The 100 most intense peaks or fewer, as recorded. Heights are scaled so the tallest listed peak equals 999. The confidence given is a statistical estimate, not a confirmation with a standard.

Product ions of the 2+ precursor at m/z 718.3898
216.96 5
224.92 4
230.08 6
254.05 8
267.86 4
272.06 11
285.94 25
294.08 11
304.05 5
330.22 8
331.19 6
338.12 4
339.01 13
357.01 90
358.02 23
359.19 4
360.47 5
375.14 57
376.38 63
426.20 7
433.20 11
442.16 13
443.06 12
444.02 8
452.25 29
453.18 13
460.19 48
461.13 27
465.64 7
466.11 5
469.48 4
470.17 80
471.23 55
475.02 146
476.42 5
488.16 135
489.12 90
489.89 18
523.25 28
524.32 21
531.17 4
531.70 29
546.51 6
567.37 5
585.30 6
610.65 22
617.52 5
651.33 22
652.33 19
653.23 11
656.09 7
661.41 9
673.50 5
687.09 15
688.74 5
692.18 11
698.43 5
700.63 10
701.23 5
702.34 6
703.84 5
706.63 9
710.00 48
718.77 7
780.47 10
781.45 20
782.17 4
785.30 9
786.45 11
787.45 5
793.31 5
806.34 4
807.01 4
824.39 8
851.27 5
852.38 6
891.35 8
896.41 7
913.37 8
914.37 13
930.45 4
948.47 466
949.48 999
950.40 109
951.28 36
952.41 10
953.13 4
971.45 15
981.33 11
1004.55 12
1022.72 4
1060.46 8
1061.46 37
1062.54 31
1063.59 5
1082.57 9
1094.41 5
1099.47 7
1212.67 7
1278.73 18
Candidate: SESAIPAEQFK(tmt)
Chance of being right: 99%
Modifications: a TMT 6/10/11-plex tag on K11; Elemental formula: C61[13C]4H103N14[15N]O21; Theoretical neutral mass: 1434.7557 Da; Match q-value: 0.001; Organism: Escherichia coli; Measured neutral mass: 1434.765 Da; Order not fixed by the main ion series: S1-A4, P6-E8
Fragment matches: 285.94 = b3-H2O | 357.01 = b4-H2O | 375.14 = b4 | 376.38 = y1 | 460.19 = a5 | 470.17 = b5-H2O | 475.02 = y6++ | 488.16 = b5 | 523.25 = y2 | 531.70 = y7++ | 651.33 = y3 | 948.47 = y6 | 1061.46 = y7 | 1062.54 = y7 13C

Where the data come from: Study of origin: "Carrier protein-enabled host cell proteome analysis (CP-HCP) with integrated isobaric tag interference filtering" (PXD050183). The sample was sourced from Escherichia coli. Experimental condition: strain: DH5-alpha; material: cell lysate digest; medium: LB broth. The enzyme used for digestion was trypsin. Recorded with CID fragmentation (instrument: Orbitrap Fusion). MS2 resolution: low (0.5 m/z tolerance).